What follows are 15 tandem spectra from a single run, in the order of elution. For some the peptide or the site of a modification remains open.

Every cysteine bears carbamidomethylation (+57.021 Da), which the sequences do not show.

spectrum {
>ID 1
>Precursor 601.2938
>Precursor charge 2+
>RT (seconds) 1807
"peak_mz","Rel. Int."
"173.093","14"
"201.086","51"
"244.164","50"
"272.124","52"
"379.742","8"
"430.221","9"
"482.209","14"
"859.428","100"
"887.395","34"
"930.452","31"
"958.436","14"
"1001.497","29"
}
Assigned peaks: 244.164 [y2], 859.428 [y8], 430.221 [y8²⁺], 930.452 [y9], 1001.497 [y10], 201.086 [b2], 272.124 [b3], 887.395 [b9], 958.436 [b10], 173.093 [a2]
Hits:
1) AEAAPAQPEAPK and a sodium ion in place of a proton (+21.982 Da), position not fixed by the fragments - 40%
2) other - 60%

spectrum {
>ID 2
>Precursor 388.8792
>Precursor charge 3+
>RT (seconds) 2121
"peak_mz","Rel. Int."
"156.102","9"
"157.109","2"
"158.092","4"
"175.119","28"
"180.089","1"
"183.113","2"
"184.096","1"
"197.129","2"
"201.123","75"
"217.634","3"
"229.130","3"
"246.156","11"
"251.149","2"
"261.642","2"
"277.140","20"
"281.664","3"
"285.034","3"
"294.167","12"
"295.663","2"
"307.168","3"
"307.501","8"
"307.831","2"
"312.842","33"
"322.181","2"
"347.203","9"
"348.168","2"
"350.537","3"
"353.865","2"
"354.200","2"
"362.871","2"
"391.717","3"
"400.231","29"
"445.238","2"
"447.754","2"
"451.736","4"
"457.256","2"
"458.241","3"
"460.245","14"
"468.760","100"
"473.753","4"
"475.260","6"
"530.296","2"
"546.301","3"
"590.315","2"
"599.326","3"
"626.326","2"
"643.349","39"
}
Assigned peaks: 175.119 [y1], 246.156 [y2], 347.203 [y3], 475.260 [y4], 546.301 [y5], 643.349 [y6], 322.181 [y6²⁺], 400.231 [y7²⁺], 468.760 [y8²⁺], 312.842 [y8³⁺], 350.537 [y9³⁺], 261.642 [b4²⁺], 460.245 [b8²⁺], 157.109 [y1-H2O], 158.092 [y1-NH3], 229.130 [y2-NH3], 457.256 [y4-H2O], 458.241 [y4-NH3], 626.326 [y6-NH3], 391.717 [y7-NH3²⁺], 348.168 [b3-H2O], 451.736 [b8-NH3²⁺], 201.123 [a2], 251.149 [int. IH], 294.167 [int. HR]
Hits:
1) DIHRPAQTAR - 99%
Chemical formula: C48H81N19O15
Error: -0.2 ppm
Intensity explained: 83%
Order not fixed by the main ion series: none

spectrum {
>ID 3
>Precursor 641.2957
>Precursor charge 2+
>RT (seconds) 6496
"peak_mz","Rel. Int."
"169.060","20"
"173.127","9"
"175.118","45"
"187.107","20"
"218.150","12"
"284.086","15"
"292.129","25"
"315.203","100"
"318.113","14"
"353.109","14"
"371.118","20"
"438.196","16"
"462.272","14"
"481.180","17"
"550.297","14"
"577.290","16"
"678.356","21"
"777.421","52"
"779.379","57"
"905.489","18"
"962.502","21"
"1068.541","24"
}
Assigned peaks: 218.150 [y2], 315.203 [y3], 462.272 [y4], 779.379 [y7], 169.060 [b2-H2O], 284.086 [b3-H2O], 371.118 [b4-H2O], 318.113 [int. AMD]
Hits:
1) EGDSLAMDFPAK via the M+1 peak - 90%
Chemical formula: C55H85N13O20S
Intensity explained: 45%
Order not fixed by the main ion series: E1-L5, A6-D8, A11-K12

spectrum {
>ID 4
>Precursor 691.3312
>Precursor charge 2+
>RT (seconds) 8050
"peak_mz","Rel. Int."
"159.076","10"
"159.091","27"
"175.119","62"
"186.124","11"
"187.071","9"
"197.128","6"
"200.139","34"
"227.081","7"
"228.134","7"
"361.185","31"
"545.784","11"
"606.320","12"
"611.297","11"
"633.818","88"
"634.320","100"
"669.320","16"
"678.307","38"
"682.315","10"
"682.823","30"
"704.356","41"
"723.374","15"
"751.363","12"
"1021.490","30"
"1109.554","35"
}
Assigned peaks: none
Hits: no peptide assigned

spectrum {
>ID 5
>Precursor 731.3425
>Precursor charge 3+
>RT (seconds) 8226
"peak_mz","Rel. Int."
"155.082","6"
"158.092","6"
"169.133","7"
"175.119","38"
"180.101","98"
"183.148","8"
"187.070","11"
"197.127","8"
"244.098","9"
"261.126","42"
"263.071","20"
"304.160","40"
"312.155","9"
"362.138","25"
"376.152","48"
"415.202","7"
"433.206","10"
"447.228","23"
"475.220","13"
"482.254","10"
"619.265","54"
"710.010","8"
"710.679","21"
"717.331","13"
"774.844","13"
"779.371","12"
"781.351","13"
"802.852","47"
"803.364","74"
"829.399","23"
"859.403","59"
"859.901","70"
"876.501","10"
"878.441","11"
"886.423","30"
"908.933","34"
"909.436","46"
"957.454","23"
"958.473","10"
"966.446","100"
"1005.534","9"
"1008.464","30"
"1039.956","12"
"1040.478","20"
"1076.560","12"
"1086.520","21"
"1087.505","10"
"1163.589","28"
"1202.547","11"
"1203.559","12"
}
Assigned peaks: 175.119 [y1], 304.160 [y2], 433.206 [y3], 619.265 [y5], 829.399 [y7], 415.202 [y7²⁺], 886.423 [y8], 957.454 [y9], 717.331 [y13²⁺], 802.852 [y15²⁺], 859.403 [y16²⁺], 908.933 [y17²⁺], 966.446 [y18²⁺], 1039.956 [y19²⁺], 261.126 [b2], 376.152 [b3], 475.220 [b4], 158.092 [y1-NH3], 197.127 [b2-CH4SO], 312.155 [b3-CH4SO], 447.228 [a4], 710.010 [precursor-CH4SO³⁺], 155.082 [int. GP], 187.070 [int. GE], 362.138 [int. M[Oxidation]DV], 859.901 [y16²⁺ isotope], 909.436 [y17²⁺ isotope]
Hits:
1) IM[Oxidation]DVLGNPIDEAGPIGEEER with a sodium ion in place of a proton (+21.982 Da); the site is not settled - 90%

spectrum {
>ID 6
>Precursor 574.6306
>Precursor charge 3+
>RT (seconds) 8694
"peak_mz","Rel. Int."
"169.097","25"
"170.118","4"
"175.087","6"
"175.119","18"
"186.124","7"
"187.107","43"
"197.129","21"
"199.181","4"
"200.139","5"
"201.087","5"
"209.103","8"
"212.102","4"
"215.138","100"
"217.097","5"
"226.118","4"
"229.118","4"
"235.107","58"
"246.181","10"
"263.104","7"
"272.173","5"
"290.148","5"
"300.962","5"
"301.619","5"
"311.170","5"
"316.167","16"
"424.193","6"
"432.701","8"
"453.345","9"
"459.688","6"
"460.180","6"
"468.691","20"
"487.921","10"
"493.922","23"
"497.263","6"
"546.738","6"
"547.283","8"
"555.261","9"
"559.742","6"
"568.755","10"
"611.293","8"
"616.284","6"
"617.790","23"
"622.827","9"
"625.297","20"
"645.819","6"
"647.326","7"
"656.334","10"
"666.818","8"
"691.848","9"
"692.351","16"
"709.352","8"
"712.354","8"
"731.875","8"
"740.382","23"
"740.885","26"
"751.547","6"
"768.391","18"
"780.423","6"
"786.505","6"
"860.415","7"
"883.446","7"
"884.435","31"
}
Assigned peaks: 246.181 [y2], 786.505 [y7], 547.283 [y10²⁺], 656.334 [y12²⁺], 691.848 [y13²⁺], 740.382 [y14²⁺], 493.922 [y14³⁺], 647.326 [y12-H2O²⁺], 731.875 [y14-NH3²⁺], 215.138 [a2], 226.118 [int. APG], 290.148 [int. AFA], 316.167 [int. PAF], 740.885 [y14²⁺ isotope]
Hits:
1) EIPAFAPGDTVIVQVK plus a calcium ion in place of two protons (+37.947 Da), site not determined - 40%
2) other - 60%

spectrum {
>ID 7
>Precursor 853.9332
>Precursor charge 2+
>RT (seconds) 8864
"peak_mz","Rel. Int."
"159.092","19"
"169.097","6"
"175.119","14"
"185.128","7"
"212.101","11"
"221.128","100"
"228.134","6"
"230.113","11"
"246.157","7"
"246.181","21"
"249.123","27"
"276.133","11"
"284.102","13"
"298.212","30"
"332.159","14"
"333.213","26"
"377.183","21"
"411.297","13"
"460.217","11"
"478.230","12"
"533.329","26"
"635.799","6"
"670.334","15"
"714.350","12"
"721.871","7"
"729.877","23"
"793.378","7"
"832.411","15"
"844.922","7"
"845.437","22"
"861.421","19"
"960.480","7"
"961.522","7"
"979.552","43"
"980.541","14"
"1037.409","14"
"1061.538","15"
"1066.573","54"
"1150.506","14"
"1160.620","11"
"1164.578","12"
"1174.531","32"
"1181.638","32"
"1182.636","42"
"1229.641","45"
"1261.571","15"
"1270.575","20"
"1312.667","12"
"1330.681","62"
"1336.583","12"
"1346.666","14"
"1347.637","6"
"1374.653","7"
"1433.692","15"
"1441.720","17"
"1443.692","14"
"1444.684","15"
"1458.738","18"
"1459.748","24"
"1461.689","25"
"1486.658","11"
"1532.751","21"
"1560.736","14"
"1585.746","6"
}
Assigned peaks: 246.181 [y2], 333.213 [y3], 533.329 [y5], 670.334 [y6], 979.552 [y9], 1066.573 [y10], 1229.641 [y11], 1330.681 [y12], 1458.738 [y13], 729.877 [y13²⁺], 249.123 [b2], 377.183 [b3], 478.230 [b4], 1174.531 [b10], 1261.571 [b11], 1374.653 [b12], 1461.689 [b13], 1560.736 [b14], 961.522 [y9-H2O], 1312.667 [y12-H2O], 1441.720 [y13-NH3], 460.217 [b4-H2O], 1443.692 [b13-H2O], 221.128 [a2], 1346.666 [a12], 1433.692 [a13], 1532.751 [a14], 844.922 [precursor-H2O²⁺], 212.101 [int. QT-H2O], 230.113 [int. QT], 276.133 [int. FQ], 1444.684 [b13-H2O isotope], 1459.748 [y13 isotope]
Hits:
1) TFQTYSPIVDSLSVK plus a sodium ion in place of a proton (+21.982 Da), site not determined - 90%

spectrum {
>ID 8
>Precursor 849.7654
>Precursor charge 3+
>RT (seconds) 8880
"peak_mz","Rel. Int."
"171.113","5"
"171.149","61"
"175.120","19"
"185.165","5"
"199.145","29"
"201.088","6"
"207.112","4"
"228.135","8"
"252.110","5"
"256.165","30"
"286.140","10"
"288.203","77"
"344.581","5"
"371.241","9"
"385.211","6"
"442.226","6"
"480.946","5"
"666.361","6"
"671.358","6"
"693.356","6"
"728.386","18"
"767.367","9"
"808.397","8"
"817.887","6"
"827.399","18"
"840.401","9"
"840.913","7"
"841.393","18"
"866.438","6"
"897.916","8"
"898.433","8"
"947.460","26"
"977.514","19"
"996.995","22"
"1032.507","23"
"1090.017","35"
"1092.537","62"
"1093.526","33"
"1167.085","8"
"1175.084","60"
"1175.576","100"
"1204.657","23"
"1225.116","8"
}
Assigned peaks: none
Hits: no confident match

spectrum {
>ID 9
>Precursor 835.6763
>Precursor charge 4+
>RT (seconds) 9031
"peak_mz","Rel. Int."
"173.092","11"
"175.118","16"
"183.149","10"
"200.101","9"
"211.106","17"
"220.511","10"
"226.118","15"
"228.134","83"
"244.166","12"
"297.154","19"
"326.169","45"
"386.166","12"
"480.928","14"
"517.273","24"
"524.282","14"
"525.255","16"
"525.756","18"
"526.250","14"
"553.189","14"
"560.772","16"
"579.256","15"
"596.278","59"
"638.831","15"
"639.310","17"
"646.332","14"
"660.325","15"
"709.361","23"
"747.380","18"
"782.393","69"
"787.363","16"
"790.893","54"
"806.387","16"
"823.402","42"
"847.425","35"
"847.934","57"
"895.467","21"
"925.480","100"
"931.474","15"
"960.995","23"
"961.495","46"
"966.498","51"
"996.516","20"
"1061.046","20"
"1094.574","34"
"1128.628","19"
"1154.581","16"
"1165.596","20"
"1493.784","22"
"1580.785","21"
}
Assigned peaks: 175.118 [y1], 517.273 [y5], 782.393 [y7], 895.467 [y8], 966.498 [y9], 1094.574 [y10], 1165.596 [y11], 747.380 [y14²⁺], 1580.785 [y15], 790.893 [y15²⁺], 847.425 [y16²⁺], 925.480 [y18²⁺], 960.995 [y19²⁺], 996.516 [y20²⁺], 228.134 [b2], 524.282 [b5], 709.361 [b7], 823.402 [b8], 638.831 [y12-NH3²⁺], 211.106 [b2-NH3], 806.387 [b8-NH3], 200.101 [int. QA], 226.118 [int. QP], 297.154 [int. PQA], 326.169 [int. PID], 596.278 [int. PQAGQN], 847.934 [y16²⁺ isotope], 961.495 [y19²⁺ isotope]
Hits:
1) VQPQAGQNPIDAGAAAGVLSAEQAQALHQAEAAR via the M+1 peak - 99%
Chemical formula: C140H228N46O49
Intensity explained: 75%
Order not fixed by the main ion series: V1-Q2, P3-A5, G6-Q7, P9-A14, G17-V18, A21-Q23, H28-Q29, A30-A33

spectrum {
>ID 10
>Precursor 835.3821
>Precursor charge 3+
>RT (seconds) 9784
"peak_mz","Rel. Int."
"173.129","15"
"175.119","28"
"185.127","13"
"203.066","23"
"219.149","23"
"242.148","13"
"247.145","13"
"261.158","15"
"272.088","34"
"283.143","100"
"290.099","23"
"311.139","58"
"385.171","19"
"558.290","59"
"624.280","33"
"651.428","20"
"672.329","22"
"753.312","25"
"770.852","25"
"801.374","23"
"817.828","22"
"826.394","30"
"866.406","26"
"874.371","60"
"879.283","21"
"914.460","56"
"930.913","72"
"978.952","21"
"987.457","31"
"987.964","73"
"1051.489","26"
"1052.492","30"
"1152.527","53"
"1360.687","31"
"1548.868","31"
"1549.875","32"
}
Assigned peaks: 175.119 [y1], 624.280 [y5], 753.312 [y6], 866.406 [y7], 1152.527 [y10], 817.828 [y14²⁺], 874.371 [y15²⁺], 930.913 [y16²⁺], 987.457 [y17²⁺], 1051.489 [y18²⁺], 203.066 [b2], 290.099 [b3], 978.952 [y17-NH3²⁺], 272.088 [b3-H2O], 385.171 [b4-H2O], 242.148 [int. LQ], 987.964 [y17²⁺ isotope]
Hits:
1) SDSLQLILEDTDGTQLETSCTR and a sodium ion in place of a proton (+21.982 Da), position not fixed by the fragments - 90%

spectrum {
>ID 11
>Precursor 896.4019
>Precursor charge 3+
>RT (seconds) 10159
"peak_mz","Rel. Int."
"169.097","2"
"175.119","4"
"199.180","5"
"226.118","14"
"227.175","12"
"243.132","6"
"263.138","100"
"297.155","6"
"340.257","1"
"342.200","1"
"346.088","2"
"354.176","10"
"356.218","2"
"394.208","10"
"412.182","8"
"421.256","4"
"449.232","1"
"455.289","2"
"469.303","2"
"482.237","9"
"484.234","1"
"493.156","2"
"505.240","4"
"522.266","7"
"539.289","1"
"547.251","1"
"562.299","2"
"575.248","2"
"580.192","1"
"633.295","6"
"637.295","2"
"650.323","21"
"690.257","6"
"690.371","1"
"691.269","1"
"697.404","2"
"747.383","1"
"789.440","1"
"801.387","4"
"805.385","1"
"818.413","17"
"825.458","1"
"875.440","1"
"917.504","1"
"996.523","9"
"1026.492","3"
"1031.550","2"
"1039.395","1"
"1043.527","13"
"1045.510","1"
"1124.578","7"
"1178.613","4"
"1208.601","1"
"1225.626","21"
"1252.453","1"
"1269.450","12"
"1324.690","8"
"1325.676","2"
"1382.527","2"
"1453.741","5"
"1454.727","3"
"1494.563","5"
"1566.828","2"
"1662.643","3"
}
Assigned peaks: 263.138 [y2], 169.097 [b2], 394.208 [b4], 522.266 [b5], 650.323 [b6], 747.383 [b7], 818.413 [b8], 1043.527 [b10], 505.240 [b5-NH3], 633.295 [b6-NH3], 801.387 [b8-NH3], 1026.492 [b10-NH3], 226.118 [int. PQ], 297.155 [int. APQ], 346.088 [int. DDD], 354.176 [int. PQQ], 412.182 [int. PAQD], 482.237 [int. PQQQ], 493.156 [int. FDDD], 562.299 [int. PAPQPA], 575.248 [int. PAQDY], 637.295 [int. PQPAQD]
Hits:
1) PAPQQQPAPQPAQDYDSFDDDIPF - 90%
Chemical formula: C120H167N29O42
Error: +0.6 ppm
Intensity explained: 61%
Order not fixed by the main ion series: P1-A2, P3-Q4, P9-Q10, P11-I22, P23-F24

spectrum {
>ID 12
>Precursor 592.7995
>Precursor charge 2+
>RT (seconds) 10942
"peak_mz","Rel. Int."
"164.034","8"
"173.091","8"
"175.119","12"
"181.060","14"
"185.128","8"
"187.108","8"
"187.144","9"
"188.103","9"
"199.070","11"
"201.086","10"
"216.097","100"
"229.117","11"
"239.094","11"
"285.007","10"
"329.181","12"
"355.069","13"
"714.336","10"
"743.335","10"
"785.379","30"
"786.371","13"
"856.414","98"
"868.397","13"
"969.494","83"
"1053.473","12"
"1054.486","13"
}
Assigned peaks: 714.336 [y6], 785.379 [y7], 856.414 [y8], 969.494 [y9], 216.097 [b2], 329.181 [b3], 229.117 [y2-NH3], 199.070 [b2-NH3], 188.103 [a2], 185.128 [int. LA]
Hits:
1) SQLAAFLDANI with a sodium ion in place of a proton (+21.982 Da) (unlocalised) - 40%
2) other - 60%

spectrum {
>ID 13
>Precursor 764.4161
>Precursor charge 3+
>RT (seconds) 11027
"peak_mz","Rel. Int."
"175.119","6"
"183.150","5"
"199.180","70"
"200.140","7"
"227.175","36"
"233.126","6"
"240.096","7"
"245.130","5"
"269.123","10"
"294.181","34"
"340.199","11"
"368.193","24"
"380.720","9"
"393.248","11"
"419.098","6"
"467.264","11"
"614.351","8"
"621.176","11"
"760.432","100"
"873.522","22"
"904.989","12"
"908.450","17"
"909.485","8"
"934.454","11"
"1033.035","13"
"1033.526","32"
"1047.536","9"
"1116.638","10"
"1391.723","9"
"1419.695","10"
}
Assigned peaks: 294.181 [y2], 393.248 [y3], 760.432 [y7], 380.720 [y7²⁺], 873.522 [y8], 1116.638 [y11], 1033.035 [y19²⁺], 227.175 [b2], 934.454 [b8], 1047.536 [b9], 199.180 [a2], 269.123 [int. PGN], 368.193 [int. PGNV], 467.264 [int. PGNVV]
Hits:
1) ILEQDLAELQGSVIPGNVVFK and a sodium ion in place of a proton (+21.982 Da), position not fixed by the fragments - 40%
2) other - 60%

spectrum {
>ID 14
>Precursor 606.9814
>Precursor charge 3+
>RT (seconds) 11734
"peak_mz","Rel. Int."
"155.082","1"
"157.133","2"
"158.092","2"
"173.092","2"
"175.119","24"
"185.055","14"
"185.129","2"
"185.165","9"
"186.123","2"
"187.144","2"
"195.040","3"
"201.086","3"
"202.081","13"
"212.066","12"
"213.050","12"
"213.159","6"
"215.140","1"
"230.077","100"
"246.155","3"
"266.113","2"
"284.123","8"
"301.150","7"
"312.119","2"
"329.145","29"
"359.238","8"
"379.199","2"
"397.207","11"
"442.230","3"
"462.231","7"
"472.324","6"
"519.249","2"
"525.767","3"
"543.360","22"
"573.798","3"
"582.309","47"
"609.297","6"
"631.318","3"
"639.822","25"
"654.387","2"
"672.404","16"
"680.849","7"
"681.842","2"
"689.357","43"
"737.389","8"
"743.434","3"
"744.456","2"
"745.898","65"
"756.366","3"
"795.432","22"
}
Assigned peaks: none
Hits: no confident match

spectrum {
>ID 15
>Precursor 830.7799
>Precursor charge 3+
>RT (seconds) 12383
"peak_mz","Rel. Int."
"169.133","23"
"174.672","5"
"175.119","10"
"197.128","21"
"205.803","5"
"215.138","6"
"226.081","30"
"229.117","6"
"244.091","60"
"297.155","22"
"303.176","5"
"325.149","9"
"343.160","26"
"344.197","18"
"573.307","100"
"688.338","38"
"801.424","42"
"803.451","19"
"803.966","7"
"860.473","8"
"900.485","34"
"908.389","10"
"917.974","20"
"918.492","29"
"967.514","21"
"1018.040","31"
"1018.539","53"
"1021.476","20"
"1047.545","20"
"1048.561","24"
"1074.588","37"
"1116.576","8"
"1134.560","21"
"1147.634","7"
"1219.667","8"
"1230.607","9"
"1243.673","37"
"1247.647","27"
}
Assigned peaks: 175.119 [y1], 303.176 [y2], 573.307 [y5], 688.338 [y6], 801.424 [y7], 900.485 [y8], 1047.545 [y9], 1243.673 [y11], 860.473 [y15²⁺], 917.974 [y16²⁺], 967.514 [y17²⁺], 1018.040 [y18²⁺], 1074.588 [y19²⁺], 244.091 [b2], 343.160 [b3], 908.389 [b8], 1021.476 [b9], 1134.560 [b10], 1247.647 [b11], 226.081 [b2-H2O], 325.149 [b3-H2O], 1230.607 [b11-NH3], 169.133 [int. PV-CO], 197.128 [int. PV], 215.138 [int. LT], 229.117 [int. LD], 344.197 [int. PVF], 1018.539 [y18²⁺ isotope]
Hits:
1) ENVLTVDDLILPVFVLDGVNQR and a sodium ion in place of a proton (+21.982 Da), position not fixed by the fragments - 90%

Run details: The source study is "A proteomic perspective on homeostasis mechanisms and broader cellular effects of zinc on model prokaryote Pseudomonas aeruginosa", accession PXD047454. Sample organism: Pseudomonas aeruginosa PAO1. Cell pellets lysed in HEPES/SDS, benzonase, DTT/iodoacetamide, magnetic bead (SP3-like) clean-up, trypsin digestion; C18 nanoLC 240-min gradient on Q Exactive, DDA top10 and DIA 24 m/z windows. Sample conditions: material: cells; medium: M9 minimal medium; time: 16 h (mid-log phase). Peptides were generated by digestion with trypsin. Tandem mass spectra were obtained on Q Exactive.